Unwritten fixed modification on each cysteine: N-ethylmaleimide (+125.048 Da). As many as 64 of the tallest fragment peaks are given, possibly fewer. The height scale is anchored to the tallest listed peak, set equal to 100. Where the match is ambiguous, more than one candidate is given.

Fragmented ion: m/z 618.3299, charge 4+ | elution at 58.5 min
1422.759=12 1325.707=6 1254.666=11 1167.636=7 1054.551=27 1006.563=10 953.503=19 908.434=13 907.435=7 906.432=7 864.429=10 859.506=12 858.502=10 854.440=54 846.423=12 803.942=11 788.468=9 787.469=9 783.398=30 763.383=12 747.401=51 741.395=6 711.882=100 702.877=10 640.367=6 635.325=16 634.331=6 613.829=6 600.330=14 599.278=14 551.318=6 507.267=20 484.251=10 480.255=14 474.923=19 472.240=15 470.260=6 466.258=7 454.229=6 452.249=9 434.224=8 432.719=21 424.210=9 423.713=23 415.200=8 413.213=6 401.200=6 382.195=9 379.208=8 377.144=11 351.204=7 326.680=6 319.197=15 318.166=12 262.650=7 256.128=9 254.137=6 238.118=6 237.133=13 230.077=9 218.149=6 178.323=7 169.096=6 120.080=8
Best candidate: VHAAQQQTLAPASLTVAALDAHEK
Match probability: 99%
Mass error: -2.9 ppm
Matched intensity: 71%
Cleavages seen: 18 of 23
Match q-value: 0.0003
Source protein: PIN domain-containing protein (FGENESH: predicted gene_3.568, A0A0K3CGD3)
Protein's organism: Rhodotorula toruloides
Observed mass: 2469.290 Da
Assigned peaks:
- AP internal, 169.096
- b2, 237.133
- PAS-H2O internal, 238.118
- b5 2+, 254.137
- PAS internal, 256.128
- b6 2+, 318.166
- b4, 379.208
- b7 2+, 382.195
- y3, 413.213
- b8-H2O 2+, 423.713
- b8-NH3 2+, 424.210
- b8 2+, 432.719
- PASLT internal, 470.260
- y14 3+, 474.923
- b9-H2O 2+, 480.255
- y4, 484.251
- b5, 507.267
- y5, 599.278
- p-H2O 4+, 613.829
- b6, 635.325
- y14-H2O 2+, 702.877
- y14 2+, 711.882
- y15 2+, 747.401
- b7, 763.383
- y7, 783.398
- y16 2+, 803.942
- b8-H2O, 846.423
- y8, 854.440
- b8, 864.429
- y9, 953.503
- y10, 1054.551
- y11, 1167.636
- y12, 1254.666
- y13, 1325.707
- y14, 1422.759

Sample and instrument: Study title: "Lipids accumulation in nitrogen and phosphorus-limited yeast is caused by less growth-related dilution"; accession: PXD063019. Organisms in this study: Yarrowia lipolytica and Rhodotorula toruloides. The sample: strain: IFO0880; material: cells; method: label-free data-dependent acquisition, Orbitrap Fusion Lumos. The proteins had been digested by trypsin. Ion dissociation was performed by HCD.